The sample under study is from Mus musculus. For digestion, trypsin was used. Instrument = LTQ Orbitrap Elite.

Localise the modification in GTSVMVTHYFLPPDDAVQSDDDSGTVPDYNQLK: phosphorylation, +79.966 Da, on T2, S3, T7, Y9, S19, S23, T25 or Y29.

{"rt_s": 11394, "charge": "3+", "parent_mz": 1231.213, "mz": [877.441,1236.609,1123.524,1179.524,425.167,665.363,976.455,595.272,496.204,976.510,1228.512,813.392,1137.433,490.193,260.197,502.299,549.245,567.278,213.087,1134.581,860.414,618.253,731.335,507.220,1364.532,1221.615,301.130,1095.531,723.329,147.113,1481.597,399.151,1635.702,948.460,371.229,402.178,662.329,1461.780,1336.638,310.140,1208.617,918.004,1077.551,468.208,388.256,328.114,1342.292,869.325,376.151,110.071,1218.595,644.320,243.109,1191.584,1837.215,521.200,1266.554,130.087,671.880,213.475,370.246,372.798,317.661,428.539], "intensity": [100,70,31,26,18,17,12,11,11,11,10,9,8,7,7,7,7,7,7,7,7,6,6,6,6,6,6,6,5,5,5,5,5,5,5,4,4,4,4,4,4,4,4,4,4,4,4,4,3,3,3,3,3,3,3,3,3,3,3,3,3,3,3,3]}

It sits on S19: GTSVMVTHYFLPPDDAVQS(ph)DDDSGTVPDYNQLK. When tested against y(11)+ at 1221.615 and y(12)+ at 1336.638, the placement at S19 holds and the placement at S23 does not. Placement on S19 fits y(10)+ at 1134.581, y(11)+ at 1221.615 and y(12)+ at 1336.638; placement on T25 does not. Judged by b(10)+ at 1123.524, y(22)++ at 1228.512 and b(11)+ at 1236.609, the fit is to S19 and not to Y9.

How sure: confident
Explained peaks: 147.11 (y(1)+) | 260.20 (y(2)+) | 388.26 (y(3)+) | 502.30 (y(4)+) | 665.36 (y(5)+) | 877.44 (y(7)+) | 976.51 (y(8)+) | 1077.55 (y(9)+) | 1134.58 (y(10)+) | 1221.62 (y(11)+) | 1336.64 (y(12)+) | 1228.51 (y(22)++) | 813.39 (b(8)+) | 976.46 (b(9)+) | 1123.52 (b(10)+) | 1236.61 (b(11)+) | 130.09 (y(1)-NH3+) | 370.25 (y(3)-H2O+) | 371.23 (y(3)-NH3+) | 860.41 (y(7)-NH3+) | 1635.70 (y(15)-H3PO4+) | 1179.52 (y(22)-H3PO4++) | 1218.60 (b(11)-H2O+) | 948.46 (a(9)+) | 1095.53 (a(10)+) | 1208.62 (a(11)+) | 213.09 (int PD) | 243.11 (int NQ) | 301.13 (int HY) | 310.14 (int PPD) | 328.11 (int PDD) | 376.15 (int PDY) | 399.15 (int PDDA) | 402.18 (int THY) | 425.17 (int PPDD) | 490.19 (int PDYN) | 496.20 (int PPDDA) | 521.20 (int DYNQ) | 549.25 (int THYF) | 595.27 (int PPDDAV) | 618.25 (int PDYNQ) | 731.34 (int PDYNQL) | 110.07 (Imm-H)